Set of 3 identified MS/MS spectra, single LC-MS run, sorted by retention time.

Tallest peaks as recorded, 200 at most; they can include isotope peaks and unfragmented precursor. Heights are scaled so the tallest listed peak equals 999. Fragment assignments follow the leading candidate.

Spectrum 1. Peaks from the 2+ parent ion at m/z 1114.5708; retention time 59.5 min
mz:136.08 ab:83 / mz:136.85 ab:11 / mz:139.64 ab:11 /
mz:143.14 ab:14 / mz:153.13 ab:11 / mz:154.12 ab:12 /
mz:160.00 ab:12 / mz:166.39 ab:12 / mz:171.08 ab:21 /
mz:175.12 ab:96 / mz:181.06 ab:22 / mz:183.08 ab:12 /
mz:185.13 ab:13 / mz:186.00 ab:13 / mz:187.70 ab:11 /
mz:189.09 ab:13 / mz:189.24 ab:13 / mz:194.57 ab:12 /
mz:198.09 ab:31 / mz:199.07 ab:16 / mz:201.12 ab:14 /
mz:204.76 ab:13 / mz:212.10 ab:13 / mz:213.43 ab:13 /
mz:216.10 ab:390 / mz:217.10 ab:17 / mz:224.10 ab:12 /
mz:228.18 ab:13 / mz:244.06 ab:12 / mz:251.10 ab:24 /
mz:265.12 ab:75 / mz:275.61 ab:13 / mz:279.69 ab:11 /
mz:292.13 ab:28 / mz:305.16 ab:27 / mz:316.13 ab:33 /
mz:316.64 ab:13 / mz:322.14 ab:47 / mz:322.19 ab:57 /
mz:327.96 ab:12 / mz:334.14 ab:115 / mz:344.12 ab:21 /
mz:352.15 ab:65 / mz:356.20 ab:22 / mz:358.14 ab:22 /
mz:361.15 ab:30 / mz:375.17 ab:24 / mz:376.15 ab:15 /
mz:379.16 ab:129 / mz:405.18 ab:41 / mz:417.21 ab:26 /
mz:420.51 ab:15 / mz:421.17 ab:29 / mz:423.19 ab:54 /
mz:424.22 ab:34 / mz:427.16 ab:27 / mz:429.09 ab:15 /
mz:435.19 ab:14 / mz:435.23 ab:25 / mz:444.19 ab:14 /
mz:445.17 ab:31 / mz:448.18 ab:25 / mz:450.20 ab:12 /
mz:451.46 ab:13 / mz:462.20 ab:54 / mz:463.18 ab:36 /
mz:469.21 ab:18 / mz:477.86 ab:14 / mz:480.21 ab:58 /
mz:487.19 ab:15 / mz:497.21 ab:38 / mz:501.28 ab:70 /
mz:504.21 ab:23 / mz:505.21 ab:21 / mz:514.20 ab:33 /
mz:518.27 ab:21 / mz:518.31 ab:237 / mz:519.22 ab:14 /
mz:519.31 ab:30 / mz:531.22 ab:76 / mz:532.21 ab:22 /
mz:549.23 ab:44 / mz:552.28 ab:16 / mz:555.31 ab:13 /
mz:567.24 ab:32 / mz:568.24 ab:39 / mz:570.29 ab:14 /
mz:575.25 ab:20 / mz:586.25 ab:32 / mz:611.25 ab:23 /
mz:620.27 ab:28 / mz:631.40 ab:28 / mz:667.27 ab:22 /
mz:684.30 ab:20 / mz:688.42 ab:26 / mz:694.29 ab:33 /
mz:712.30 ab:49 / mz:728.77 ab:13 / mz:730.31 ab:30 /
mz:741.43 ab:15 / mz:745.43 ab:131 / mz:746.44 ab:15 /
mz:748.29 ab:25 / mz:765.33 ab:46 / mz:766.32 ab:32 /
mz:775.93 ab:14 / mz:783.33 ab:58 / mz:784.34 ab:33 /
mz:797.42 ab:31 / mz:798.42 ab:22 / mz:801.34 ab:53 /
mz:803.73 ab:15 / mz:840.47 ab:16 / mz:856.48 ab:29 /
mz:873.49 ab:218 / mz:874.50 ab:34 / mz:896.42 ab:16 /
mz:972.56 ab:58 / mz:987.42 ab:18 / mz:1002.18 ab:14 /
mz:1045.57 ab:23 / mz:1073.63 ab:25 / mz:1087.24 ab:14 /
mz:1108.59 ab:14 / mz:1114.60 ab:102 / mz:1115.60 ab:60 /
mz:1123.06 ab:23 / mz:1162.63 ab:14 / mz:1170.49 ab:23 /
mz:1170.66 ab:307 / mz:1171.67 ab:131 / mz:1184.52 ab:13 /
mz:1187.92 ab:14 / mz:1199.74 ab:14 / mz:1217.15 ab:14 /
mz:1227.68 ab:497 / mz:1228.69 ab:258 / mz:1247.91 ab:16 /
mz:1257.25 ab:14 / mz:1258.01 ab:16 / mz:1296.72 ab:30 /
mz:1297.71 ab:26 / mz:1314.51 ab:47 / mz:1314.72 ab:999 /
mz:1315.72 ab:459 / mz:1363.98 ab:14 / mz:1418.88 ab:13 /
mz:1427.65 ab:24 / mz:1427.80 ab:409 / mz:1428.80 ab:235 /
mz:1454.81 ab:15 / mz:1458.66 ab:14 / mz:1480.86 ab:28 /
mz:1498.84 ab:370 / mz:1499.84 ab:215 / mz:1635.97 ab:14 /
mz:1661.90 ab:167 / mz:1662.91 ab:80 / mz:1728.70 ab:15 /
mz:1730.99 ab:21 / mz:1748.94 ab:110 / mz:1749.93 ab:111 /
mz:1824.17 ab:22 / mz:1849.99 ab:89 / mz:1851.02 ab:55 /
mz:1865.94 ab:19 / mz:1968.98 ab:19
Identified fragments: 136.08 Y immonium, 171.08 internal-TS-H2O, 175.12 y1, 185.13 internal-AI, 189.09 internal-TS, 198.09 b2-H2O, 199.07 b2-NH3, 201.12 internal-IS, 216.10 b2, 217.10 b2 iso1, 251.10 internal-SY, 265.12 internal-YT, 292.13 internal-QY, 305.16 y2-NH3, 322.14 internal-SYA, 322.19 y2, 334.14 internal-YTS-H2O, 352.15 internal-YTS, 356.20 internal-QGGL, 361.15 b3-H2O, 379.16 b3, 423.19 internal-TSYA, 435.23 internal-SYAI, 462.20 b4-H2O, 463.18 b4-NH3, 480.21 b4, 501.28 y4-NH3, 518.31 y4, 519.31 y4 iso1, 549.23 b5-H2O, 567.24 b5, 631.40 y5, 688.42 y6, 712.30 b6-H2O, 730.31 b6, 745.43 y7, 746.44 y7 iso1, 783.33 b7-H2O, 784.34 b7-H2O iso1, 801.34 b7, 856.48 y8-NH3, 873.49 y8, 874.50 y8 iso1, 972.56 y9, 1170.66 y11, 1171.67 y11 iso1, 1227.68 y12, 1228.69 y12 iso1, 1314.72 y13, 1315.72 y13 iso1, 1427.80 y14, 1428.80 y14 iso1, 1498.84 y15, 1499.84 y15 iso1, 1661.90 y16, 1662.91 y16 iso1, 1748.94 y17, 1749.93 y17 iso1, 1849.99 y18
Interpretation: SQYTSYAISGPTVQGGLPVFR (99%)
Molecular formula: C101H154N26O31 | Share of listed intensity explained: 76%

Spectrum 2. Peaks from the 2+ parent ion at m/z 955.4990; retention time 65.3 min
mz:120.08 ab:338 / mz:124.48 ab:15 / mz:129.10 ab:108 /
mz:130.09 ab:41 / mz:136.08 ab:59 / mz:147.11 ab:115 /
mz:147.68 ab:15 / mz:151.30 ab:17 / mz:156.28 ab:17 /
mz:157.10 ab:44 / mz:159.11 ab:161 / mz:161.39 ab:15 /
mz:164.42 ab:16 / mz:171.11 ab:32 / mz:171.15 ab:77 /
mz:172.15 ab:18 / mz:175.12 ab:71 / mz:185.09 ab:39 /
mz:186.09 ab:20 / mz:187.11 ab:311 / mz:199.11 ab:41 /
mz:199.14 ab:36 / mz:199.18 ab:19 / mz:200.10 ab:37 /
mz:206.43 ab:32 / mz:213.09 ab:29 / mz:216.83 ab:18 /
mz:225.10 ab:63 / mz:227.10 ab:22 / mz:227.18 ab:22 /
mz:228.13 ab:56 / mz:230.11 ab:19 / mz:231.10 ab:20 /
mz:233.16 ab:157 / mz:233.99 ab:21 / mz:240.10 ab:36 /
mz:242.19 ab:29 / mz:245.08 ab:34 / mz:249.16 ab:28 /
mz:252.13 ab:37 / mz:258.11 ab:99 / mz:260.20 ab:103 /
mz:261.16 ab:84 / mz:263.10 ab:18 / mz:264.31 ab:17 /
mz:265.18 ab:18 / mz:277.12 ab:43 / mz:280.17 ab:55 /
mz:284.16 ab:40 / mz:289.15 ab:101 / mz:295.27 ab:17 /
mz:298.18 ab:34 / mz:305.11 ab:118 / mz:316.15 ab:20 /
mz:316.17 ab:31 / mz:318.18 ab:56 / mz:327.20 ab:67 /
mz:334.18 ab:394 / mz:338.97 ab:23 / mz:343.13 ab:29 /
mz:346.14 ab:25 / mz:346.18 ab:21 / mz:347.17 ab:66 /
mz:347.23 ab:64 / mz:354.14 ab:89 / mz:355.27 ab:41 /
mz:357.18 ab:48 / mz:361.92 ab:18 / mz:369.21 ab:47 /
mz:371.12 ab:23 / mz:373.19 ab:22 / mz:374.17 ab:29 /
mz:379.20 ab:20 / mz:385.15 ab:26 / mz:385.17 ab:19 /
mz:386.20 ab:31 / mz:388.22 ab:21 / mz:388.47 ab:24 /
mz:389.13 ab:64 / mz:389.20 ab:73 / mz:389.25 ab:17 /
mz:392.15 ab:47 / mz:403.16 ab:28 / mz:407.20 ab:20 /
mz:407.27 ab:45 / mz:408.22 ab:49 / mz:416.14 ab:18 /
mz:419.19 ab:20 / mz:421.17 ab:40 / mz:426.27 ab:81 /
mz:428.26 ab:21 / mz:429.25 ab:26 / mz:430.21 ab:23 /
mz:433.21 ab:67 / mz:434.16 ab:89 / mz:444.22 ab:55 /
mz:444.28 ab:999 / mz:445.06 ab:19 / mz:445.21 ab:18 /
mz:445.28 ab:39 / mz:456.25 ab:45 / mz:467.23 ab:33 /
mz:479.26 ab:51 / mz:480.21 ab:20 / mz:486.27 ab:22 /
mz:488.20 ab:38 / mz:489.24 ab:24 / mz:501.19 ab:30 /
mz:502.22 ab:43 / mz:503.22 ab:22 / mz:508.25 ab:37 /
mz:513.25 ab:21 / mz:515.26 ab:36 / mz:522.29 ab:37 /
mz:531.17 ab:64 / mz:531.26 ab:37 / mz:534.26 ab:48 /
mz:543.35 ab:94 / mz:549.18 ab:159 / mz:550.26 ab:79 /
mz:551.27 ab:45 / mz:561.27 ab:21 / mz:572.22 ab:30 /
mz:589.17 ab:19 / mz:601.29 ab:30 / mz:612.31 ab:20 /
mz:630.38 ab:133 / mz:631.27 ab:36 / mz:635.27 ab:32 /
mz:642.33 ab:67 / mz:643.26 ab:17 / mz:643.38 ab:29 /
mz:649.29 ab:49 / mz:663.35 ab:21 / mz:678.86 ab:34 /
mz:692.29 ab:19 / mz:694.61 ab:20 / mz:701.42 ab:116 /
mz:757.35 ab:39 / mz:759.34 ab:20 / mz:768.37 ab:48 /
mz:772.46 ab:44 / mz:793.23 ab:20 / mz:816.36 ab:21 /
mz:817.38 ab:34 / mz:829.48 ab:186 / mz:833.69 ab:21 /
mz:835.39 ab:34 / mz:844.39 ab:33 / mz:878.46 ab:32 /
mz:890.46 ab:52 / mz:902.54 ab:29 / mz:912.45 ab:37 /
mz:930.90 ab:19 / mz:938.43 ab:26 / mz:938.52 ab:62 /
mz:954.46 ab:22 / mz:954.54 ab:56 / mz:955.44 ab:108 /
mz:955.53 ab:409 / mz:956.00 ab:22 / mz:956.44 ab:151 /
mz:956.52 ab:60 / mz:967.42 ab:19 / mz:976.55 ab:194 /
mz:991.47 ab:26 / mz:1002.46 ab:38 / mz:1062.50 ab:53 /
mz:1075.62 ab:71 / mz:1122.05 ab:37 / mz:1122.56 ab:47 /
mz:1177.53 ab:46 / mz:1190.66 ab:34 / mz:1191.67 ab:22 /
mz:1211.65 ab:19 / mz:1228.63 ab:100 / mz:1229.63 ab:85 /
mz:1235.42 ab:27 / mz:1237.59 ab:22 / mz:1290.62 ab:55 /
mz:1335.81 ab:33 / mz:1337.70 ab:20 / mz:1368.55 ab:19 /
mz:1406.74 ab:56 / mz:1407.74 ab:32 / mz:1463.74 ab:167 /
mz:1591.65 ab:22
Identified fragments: 120.08 F immonium, 129.10 y1-H2O, 130.09 y1-NH3, 147.11 y1, 157.10 internal-PS-CO, 159.11 a2, 171.11 internal-LG, 185.09 internal-PS, 187.11 b2, 200.10 internal-GAA, 230.11 internal-AAS, 233.16 internal-FL-CO, 242.19 y2-H2O, 260.20 y2, 261.16 internal-FL, 280.17 internal-PSL-H2O, 284.16 internal-SVP, 298.18 internal-PSL, 316.15 internal-TDV, 316.17 b3-H2O, 318.18 internal-FLG, 334.18 b3, 347.17 internal-FGAA, 347.23 y3, 389.13 internal-GDTD, 419.19 internal-DVFG, 426.27 y4-H2O, 429.25 b4-H2O, 433.21 internal-FLGD, 444.28 y4, 445.28 y4 iso1, 486.27 b5-H2O, 543.35 y5, 630.38 y6, 701.42 y7, 772.46 y8, 817.38 b8-H2O, 829.48 y9, 835.39 b8, 976.55 y10, 1075.62 y11, 1190.66 y12, 1463.74 y15
Interpretation: SVFLGDTDVFGAASVPSLK (99%)
Molecular formula: C87H136N20O28 | Share of listed intensity explained: 45%

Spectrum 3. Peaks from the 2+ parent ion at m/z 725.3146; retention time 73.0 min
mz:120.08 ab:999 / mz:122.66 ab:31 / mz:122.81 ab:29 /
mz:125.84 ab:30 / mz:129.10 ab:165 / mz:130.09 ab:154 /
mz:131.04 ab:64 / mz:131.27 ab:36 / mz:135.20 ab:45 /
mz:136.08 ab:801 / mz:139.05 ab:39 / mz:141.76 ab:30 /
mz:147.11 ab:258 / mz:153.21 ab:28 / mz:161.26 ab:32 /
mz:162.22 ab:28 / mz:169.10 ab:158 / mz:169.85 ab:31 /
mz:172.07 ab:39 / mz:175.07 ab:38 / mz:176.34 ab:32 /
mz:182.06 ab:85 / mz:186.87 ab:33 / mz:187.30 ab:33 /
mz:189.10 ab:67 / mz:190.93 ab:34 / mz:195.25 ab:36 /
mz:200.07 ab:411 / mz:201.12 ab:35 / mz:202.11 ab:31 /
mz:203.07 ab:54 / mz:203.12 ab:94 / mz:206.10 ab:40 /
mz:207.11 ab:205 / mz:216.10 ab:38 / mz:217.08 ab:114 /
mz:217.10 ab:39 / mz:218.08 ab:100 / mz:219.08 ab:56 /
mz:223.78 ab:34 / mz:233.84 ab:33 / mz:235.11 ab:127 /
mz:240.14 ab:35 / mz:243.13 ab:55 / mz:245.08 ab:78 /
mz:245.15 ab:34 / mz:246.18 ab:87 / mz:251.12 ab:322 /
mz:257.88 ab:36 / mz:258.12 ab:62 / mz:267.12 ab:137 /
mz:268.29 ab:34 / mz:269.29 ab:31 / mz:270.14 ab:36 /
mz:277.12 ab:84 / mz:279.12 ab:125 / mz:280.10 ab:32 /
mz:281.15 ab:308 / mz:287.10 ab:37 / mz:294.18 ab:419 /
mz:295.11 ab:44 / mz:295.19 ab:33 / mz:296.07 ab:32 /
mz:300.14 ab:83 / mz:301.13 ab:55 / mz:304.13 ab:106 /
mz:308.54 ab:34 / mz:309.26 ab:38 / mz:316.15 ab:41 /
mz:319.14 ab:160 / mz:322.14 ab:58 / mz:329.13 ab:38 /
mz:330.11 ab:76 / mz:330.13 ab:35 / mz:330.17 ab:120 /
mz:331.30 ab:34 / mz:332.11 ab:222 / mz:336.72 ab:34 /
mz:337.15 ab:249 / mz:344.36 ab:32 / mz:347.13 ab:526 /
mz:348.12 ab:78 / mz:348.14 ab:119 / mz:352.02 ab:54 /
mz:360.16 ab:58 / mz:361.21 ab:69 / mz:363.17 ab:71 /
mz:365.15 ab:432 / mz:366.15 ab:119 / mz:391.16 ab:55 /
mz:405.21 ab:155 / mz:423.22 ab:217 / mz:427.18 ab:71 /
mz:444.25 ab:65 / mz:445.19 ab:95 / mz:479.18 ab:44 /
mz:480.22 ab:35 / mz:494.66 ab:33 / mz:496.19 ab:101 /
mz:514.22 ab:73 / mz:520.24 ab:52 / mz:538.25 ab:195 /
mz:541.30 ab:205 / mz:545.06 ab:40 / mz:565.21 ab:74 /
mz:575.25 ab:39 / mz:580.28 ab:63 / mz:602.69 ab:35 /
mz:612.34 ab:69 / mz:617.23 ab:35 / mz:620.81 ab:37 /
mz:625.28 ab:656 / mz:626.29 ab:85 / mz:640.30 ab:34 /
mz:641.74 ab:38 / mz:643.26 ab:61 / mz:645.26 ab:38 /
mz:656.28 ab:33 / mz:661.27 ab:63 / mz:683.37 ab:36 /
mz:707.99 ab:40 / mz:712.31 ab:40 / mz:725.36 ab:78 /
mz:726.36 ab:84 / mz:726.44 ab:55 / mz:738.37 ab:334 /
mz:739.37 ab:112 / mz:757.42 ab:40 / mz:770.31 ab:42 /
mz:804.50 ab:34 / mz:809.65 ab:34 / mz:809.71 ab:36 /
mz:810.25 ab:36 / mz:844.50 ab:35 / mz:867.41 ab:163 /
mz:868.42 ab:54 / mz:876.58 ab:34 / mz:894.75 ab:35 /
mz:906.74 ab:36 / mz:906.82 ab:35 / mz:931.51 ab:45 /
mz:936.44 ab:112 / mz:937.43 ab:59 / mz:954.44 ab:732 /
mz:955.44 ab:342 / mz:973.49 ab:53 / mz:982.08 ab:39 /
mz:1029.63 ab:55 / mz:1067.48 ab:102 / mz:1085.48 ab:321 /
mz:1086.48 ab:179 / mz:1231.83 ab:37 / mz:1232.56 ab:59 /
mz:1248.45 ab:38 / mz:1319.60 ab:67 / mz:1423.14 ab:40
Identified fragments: 120.08 F immonium, 129.10 y1-H2O, 130.09 y1-NH3, 131.04 b1, 147.11 y1, 175.07 internal-SD-CO, 200.07 b2-H2O, 201.12 internal-IS, 203.07 internal-SD, 207.11 internal-SF-CO, 217.08 internal-SE, 217.10 internal-SF-H2O, 218.08 b2, 219.08 internal-MS, 235.11 internal-SF, 243.13 internal-EI, 245.08 internal-DE, 251.12 internal-FM-CO, 277.12 internal-EF, 279.12 internal-FM, 294.18 y2, 295.19 y2 iso1, 316.15 internal-ISD, 330.11 internal-MSE-H2O, 330.17 internal-SEI, 332.11 internal-SDE, 337.15 a3, 347.13 b3-H2O, 348.12 internal-MSE, 348.14 internal-SFM-H2O, 365.15 b3, 366.15 internal-SFM, 405.21 y3-H2O, 423.22 y3, 445.19 internal-EISD, 479.18 internal-SDEF, 496.19 b4, 520.24 y4-H2O, 538.25 y4, 565.21 b5-H2O, 625.28 y5, 626.29 y5 iso1, 738.37 y6, 739.37 y6 iso1, 867.41 y7, 936.44 y8-H2O, 954.44 y8, 955.44 y8 iso1, 1085.48 y9, 1086.48 y9 iso1, 1232.56 y10
Interpretation: [Carbamyl]-SSFMSEISDEFK (99%)
Molecular formula: C62H92N14O24S | Share of listed intensity explained: 61%

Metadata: The sample was sourced from Homo sapiens. The sample: clinical group: histologically normal; time: adult; material: monocytes; extract: basic reversed-phase peptide fractionation; method: basic reversed-phase fractionation, LTQ Orbitrap Elite; fraction: 16. Fragmented by HCD.